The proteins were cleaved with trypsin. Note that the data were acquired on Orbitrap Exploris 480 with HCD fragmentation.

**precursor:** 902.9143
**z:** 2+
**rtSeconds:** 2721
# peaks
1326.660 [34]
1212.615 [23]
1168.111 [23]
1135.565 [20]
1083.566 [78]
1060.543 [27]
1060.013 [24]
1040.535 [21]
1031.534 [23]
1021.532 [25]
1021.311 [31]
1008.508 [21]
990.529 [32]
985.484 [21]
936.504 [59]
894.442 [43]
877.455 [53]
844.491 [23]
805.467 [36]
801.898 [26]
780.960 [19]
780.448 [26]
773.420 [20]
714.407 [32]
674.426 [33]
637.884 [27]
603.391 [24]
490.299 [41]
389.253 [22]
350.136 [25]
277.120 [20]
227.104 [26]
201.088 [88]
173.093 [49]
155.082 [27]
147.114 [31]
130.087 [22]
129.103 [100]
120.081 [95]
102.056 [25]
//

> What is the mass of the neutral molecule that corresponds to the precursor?
From (m/z − 1.00728) × 2 we get 1803.814 Da.

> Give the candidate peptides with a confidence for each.
SDFENEFMMALTNKK (highly likely)

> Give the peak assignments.
129.103 y1-H2O; 120.081 imm. F; 1083.566 y9; 936.504 y8; 490.299 y4; 805.467 y7; 1326.660 y11; 674.426 y6; 147.114 y1; 801.898 y13++; 102.056 imm. E; 350.136 b3; 603.391 y5; 1212.615 y10; 389.253 y3; 130.087 y1-NH3